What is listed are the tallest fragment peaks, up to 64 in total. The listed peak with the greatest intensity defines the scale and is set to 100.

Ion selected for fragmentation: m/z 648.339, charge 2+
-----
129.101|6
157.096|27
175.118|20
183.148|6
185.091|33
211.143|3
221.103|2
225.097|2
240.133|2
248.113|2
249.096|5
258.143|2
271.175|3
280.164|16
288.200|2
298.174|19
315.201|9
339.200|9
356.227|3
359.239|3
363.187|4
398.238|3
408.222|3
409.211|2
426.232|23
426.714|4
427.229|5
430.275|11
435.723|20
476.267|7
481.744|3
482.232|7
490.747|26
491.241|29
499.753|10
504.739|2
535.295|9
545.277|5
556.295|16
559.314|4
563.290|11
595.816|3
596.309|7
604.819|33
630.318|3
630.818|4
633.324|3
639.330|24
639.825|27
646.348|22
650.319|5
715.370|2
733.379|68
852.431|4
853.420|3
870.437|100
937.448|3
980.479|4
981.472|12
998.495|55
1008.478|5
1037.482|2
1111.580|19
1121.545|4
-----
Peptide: SPIQHSSEAAIR - very strong
PTMs: none; Molecular formula: C54H90N18O19; Matched intensity: 90%; Cleavages seen: 11 of 11; Protein: Ubiquitin carboxyl-terminal hydrolase 7 (math-33, Q7JKC3); Residues: 1121-1132; Species: Caenorhabditis elegans; Precursor neutral mass: 1294.663 Da
Annotation: 157.096 (a2) | 175.118 (y1) | 183.148 (internal-PI-CO) | 185.091 (b2) | 211.143 (internal-PI) | 225.097 (internal-HS) | 271.175 (y2-NH3) | 280.164 (b3-H2O) | 288.200 (y2) | 298.174 (b3) | 339.200 (internal-PIQ) | 359.239 (y3) | 398.238 (a4) | 408.222 (b4-H2O) | 426.232 (b4) | 426.714 (y8-H2O++) | 430.275 (y4) | 435.723 (y8++) | 490.747 (y9-H2O++) | 491.241 (y9-NH3++) | 499.753 (y9++) | 504.739 (b10++) | 535.295 (a5) | 545.277 (b5-H2O) | 556.295 (y10++) | 559.314 (y5) | 563.290 (b5) | 595.816 (y11-H2O++) | 596.309 (y11-NH3++) | 604.819 (y11++) | 639.330 (parent-H2O++) | 639.825 (parent-NH3++) | 646.348 (y6) | 650.319 (b6) | 715.370 (y7-H2O) | 733.379 (y7) | 852.431 (y8-H2O) | 870.437 (y8) | 980.479 (y9-H2O) | 981.472 (y9-NH3) | 998.495 (y9) | 1008.478 (b10) | 1111.580 (y10) | 1121.545 (b11)

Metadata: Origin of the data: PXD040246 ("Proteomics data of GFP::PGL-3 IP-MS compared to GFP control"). The biological source of the sample is Caenorhabditis elegans. Experimental condition: material: embryos; treatment: heat stress (26 °C); extract: GFP-Trap immunoprecipitation. Digested with trypsin. For these measurements the instrument was Orbitrap Exploris 480 and fragmentation was done by HCD.